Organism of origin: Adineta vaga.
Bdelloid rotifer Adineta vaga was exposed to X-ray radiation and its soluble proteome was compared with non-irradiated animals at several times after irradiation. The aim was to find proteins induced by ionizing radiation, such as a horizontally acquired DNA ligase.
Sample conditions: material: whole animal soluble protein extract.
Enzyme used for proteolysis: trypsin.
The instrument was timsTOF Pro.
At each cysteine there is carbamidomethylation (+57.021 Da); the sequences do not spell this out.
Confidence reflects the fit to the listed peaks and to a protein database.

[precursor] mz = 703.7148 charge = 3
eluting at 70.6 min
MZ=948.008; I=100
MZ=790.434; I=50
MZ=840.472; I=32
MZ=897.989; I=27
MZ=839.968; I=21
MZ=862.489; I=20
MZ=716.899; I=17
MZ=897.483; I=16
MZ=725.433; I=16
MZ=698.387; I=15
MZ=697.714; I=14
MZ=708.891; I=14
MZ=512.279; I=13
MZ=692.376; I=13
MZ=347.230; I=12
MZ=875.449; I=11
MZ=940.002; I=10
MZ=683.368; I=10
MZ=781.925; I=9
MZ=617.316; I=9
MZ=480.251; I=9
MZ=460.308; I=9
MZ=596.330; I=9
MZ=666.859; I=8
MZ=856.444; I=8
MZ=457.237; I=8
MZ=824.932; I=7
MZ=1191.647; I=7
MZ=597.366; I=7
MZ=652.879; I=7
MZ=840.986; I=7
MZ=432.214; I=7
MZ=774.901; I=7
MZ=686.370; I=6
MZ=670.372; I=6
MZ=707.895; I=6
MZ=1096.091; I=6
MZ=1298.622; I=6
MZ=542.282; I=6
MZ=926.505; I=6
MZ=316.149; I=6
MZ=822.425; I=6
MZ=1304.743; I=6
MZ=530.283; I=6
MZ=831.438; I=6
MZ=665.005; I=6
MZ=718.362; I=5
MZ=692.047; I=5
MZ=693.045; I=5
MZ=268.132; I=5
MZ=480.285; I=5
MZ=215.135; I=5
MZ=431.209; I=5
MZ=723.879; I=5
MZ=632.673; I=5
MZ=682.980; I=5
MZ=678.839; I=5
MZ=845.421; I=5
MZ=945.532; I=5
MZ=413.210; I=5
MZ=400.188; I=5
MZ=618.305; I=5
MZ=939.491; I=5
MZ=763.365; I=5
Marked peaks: 347.230 = y3 +LSK, 460.308 = y4 +I, 597.366 = y5 +H, 725.433 = y6 +Q, 862.489 = y7 +H, 1191.647 = y10 +DTI, 596.330 = y10++, 1304.743 = y11 +L, 652.879 = y11++, 716.899 = y12++ +Q, 790.434 = y13++ +F, 839.968 = y14++ +V, 897.483 = y15++ +D, 948.008 = y16++ +T, 215.135 = b2 +TL, 431.209 = b4 +TD, 530.283 = b5 +V, 707.895 = y12-H2O++, 781.925 = y13-NH3++, 939.491 = y16-NH3++, 413.210 = b4-H2O, 512.279 = b5-H2O, 697.714 = precursor-H2O+++, 316.149 = internal TDV, 840.472 = y14++ isotope, 897.989 = y15++ isotope
Peptide call: TLTDVFQLDTIHQHILSK, almost certain, 99%
Monoisotopic mass: 2108.1266 Da; Precursor mass error: -1.9 ppm; Backbone bonds with an ion: 12 of 17